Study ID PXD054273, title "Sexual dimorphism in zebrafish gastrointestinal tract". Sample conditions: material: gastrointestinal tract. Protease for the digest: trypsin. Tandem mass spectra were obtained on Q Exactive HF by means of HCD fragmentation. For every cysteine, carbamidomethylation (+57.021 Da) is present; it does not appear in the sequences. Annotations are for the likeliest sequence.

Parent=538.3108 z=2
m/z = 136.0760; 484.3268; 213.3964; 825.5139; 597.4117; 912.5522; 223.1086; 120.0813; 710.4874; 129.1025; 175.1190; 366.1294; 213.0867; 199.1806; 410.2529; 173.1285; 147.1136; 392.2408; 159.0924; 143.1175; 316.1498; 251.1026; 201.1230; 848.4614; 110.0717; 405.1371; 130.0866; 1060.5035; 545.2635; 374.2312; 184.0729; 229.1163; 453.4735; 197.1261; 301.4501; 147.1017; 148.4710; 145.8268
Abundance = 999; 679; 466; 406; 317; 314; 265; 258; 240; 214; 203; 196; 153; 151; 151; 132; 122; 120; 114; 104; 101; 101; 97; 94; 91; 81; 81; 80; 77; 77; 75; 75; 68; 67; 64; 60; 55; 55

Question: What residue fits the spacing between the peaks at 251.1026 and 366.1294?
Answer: The match is aspartate (D): gap 115.0268, residue mass 115.0269.

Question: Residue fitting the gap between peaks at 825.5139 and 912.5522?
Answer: The match is serine (S): gap 87.0383, residue mass 87.0320.

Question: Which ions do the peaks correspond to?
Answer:
- immonium Y, 136.0760
- y1, 175.1190
- int. DL-CO, 201.1230
- a2, 223.1086
- int. DL, 229.1163
- b2, 251.1026
- int. SDL, 316.1498
- b3, 366.1294
- y4, 484.3268
- y5, 597.4117
- y6, 710.4874
- y7, 825.5139
- y8, 912.5522

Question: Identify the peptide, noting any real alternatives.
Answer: YSDLLPLVR - firm

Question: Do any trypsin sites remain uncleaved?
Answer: There are none.

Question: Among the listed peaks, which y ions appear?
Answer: y1, y4, y5, y6, y7 and y8.

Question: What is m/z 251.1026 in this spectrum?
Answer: That peak, m/z 251.1026, is b2: the first 2 residues (YS), charge 1+.